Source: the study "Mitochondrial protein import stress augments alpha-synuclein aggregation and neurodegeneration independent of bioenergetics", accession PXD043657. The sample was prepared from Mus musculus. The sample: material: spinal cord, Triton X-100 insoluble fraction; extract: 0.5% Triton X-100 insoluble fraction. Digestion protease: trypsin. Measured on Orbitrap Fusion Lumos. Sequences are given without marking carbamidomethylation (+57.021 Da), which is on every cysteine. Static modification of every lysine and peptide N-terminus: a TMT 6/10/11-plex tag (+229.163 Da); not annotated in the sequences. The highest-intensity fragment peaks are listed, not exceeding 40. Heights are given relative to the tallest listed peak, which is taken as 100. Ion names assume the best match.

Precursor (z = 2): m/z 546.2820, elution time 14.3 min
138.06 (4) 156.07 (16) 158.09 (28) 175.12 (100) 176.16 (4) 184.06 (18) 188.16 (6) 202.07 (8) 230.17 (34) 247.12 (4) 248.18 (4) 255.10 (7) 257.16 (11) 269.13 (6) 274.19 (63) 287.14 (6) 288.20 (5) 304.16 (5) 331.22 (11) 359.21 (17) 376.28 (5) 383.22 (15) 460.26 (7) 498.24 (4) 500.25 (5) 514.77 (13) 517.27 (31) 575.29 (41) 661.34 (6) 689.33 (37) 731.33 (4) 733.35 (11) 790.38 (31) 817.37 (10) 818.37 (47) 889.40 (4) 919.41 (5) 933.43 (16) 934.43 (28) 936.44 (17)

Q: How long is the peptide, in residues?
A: Residue count: 7.

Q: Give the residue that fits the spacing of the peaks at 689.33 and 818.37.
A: The observed gap, 129.04, agrees with the residue mass of glutamate (E), 129.04.

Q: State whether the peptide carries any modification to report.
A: None.

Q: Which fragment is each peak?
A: 175.12 [y1+], 274.19 [y2+], 517.27 [y4+], 733.35 [y6+], 359.21 [b1+], 460.26 [b2+], 575.29 [b3+], 689.33 [b4+], 818.37 [b5+], 158.09 [y1-NH3+], 257.16 [y2-NH3+], 500.25 [y4-NH3+], 331.22 [a1+], 661.34 [a4+], 790.38 [a5+], 230.17 [intact tag]

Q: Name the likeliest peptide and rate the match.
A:
1) ETDNEVR - secure